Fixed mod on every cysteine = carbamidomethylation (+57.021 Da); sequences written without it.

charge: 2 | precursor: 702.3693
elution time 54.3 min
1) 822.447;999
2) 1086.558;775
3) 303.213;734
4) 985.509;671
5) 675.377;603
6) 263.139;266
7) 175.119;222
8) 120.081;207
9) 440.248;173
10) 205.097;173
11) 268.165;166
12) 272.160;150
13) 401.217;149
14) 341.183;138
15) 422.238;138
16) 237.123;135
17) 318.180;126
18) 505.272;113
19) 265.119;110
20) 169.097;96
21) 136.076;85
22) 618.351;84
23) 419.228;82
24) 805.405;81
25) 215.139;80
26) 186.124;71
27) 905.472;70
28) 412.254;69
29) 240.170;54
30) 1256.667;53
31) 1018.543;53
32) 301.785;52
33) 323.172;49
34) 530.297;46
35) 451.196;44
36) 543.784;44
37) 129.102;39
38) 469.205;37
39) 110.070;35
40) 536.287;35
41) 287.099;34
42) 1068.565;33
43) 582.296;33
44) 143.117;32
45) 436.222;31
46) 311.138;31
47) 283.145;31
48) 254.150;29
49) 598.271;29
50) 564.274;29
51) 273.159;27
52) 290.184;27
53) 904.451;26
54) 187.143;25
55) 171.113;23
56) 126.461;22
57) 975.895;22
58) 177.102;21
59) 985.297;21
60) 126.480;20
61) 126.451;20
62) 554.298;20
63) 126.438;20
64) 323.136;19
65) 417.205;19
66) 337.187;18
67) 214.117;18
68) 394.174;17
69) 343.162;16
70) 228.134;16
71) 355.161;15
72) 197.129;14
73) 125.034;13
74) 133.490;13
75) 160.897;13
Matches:
1. FGITYFGLSDKR | confident
PTMs: none
Molecular formula: C66H98N16O18
Cleavages seen: 10 of 11
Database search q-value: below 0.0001
Observed mass: 1402.724 Da
Assignments:
y(7): 822.447
y(9): 1086.558
y(2): 303.213
y(8): 985.509
y(6): 675.377
y(1): 175.119
imm(F): 120.081
b(2): 205.097
int(GIT): 272.160
b(4)-H2O: 401.217
int(TY-CO): 237.123
b(3): 318.180
y(4): 505.272
int(TY): 265.119
imm(Y): 136.076
y(5): 618.351
b(4): 419.228
int(IT): 215.139
y(11): 1256.667
y(9)^2+: 543.784
int(TYFG): 469.205
b(5): 582.296
int(GI-CO): 143.117
int(YF): 311.138
int(YF-CO): 283.145
int(GIT-H2O): 254.150
b(5)-H2O: 564.274
a(3): 290.184
int(IT-CO): 187.143
int(GI): 171.113
a(2): 177.102
a(5): 554.298
int(IT-H2O): 197.129

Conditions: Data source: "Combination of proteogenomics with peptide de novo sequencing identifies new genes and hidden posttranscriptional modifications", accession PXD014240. The biological material was derived from Sordaria macrospora. Recorded for this sample: strain: R19027 (wild type); genotype: wild type; genome: PRJNA391581; material: mycelium; time: 7 days; medium: BMM liquid medium; method: trypsin digestion, pH 8. Proteolytic enzyme: trypsin.